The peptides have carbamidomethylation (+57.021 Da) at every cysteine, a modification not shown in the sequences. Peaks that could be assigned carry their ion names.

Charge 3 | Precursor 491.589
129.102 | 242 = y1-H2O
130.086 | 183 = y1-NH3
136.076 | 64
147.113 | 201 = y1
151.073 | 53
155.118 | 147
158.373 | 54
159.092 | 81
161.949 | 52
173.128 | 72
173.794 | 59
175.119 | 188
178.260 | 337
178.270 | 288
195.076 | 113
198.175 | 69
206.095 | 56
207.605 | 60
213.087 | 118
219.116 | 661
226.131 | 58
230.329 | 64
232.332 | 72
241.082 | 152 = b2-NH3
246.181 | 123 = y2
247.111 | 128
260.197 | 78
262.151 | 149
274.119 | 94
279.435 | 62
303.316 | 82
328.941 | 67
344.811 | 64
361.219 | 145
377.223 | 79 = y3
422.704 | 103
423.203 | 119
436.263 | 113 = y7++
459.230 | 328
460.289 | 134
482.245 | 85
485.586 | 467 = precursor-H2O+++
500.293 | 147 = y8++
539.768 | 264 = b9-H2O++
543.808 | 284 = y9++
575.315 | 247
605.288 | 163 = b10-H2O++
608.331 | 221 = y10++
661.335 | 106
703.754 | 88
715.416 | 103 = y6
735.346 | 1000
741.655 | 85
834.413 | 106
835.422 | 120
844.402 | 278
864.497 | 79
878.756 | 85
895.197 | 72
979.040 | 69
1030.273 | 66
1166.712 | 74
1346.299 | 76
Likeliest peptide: QEESQRPIQMVK
Est. probability: 0.99
Alternative assignments: none in contention
Modified residues: none; Theoretical neutral mass: 1471.7453 Da; Intensity explained: 29%; Backbone bonds with an ion: 8 of 11; Observed mass: 1471.745 Da; Residues the ladder does not order: Q1-E2, P7-Q9
Probably mixed in: M[+15.9949]VCDVVSR [z=2] - y1 175.119, b2 247.111, y2 262.151, y3 361.219, y4 460.289, y5 575.315, y6 735.346, y7 834.413

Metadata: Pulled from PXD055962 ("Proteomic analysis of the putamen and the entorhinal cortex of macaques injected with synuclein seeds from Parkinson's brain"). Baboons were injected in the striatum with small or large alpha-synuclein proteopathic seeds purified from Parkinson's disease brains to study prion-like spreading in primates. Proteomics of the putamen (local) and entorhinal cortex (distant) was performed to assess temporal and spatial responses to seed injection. Digestion: trypsin. Mass spectrometer: Orbitrap Fusion Lumos. Fragmentation method: HCD.